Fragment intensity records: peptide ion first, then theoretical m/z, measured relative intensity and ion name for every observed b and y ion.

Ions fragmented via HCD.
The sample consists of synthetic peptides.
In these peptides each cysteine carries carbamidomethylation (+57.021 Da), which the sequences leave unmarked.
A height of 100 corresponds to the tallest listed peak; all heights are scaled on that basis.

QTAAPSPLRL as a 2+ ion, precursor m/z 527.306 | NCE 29
132.102[8] y1
230.114[12] b2
288.203[1] y2
293.190[1] y5++
301.151[7] b3
341.716[23] y6++
372.188[6] b4
377.235[3] y7++
401.287[1] y3
461.759[4] b9++
463.277[1] y9++
498.340[12] y4
556.273[1] b6
585.372[6] y5
682.425[100] y6
753.462[15] y7
824.499[27] y8
925.547[4] y9

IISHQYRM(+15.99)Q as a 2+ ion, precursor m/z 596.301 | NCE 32
147.076[14] y1
227.175[31] b2
294.112[8] y2
314.207[7] b3
439.701[54] y6++
449.748[8] b7++
450.213[12] y3
483.217[100] y7++
523.266[8] b8++
539.759[39] y8++
579.325[11] b5
613.276[42] y4
741.335[74] y5
878.394[27] y6
965.426[90] y7
1078.510[6] y8

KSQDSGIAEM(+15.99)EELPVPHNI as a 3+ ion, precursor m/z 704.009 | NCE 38
132.102[4] y1
216.134[2] b2
246.145[6] y2
338.692[5] y6++
344.193[3] b3
358.682[1] b7++
383.204[27] y3
458.722[2] b9++
459.220[9] b4
480.257[100] y4
532.240[2] b10++
546.252[5] b5
579.325[4] y5
603.273[10] b6
676.378[19] y6
716.357[27] b7
787.394[16] b8
789.462[6] y7
916.437[16] b9
1063.472[3] b10
1192.515[2] b11

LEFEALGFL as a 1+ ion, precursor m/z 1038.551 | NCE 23
336.192[4] y3
390.202[8] b3
449.276[9] y4
519.245[12] b4
520.313[15] y5
590.282[85] b5
649.356[7] y6
703.366[82] b6
760.388[68] b7
796.424[13] y7
907.456[100] b8

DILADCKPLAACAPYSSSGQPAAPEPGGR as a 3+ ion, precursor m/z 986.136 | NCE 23
175.119[1] y1
229.118[10] b2
232.140[1] y2
289.162[1] y3
306.659[2] y6++
342.177[1] y7++
342.202[10] b3
386.215[34] y4
413.239[6] b4
426.222[26] y9++
490.251[1] y10++
515.257[2] y5
528.266[2] b5
549.287[1] b10++
584.805[3] b11++
605.794[1] y13++
612.310[78] y6
649.310[1] y14++
664.820[2] b12++
683.347[22] y7
688.297[5] b6
700.339[4] b13++
730.842[1] y15++
748.865[2] b14++
754.384[5] y8
779.368[27] y16++
814.887[6] y17++
816.392[4] b7
830.397[2] b15++
851.437[100] y9
873.913[2] b16++
894.902[1] y18++
913.445[1] b8
917.429[1] b17++
930.421[1] y19++
960.945[1] b18++
979.496[5] y10
989.456[2] b19++
1026.529[6] b9
1036.517[16] y11
1053.485[5] b20++
1071.008[2] y22++
1097.566[8] b10
1102.012[1] b21++
1123.549[12] y12
1137.530[1] b22++
1168.603[8] b11
1173.049[3] b23++
1210.581[12] y13
1215.070[2] y24++
1272.584[2] y25++
1286.096[1] b25++
1297.613[11] y14
1308.103[2] y26++
1328.634[7] b12
1364.645[1] y27++
1399.671[27] b13
1460.676[3] y15
1557.729[17] y16
1628.766[1] y17
1659.787[3] b15
1746.819[2] b16
1788.797[1] y18
1833.851[1] b17
1977.904[1] b19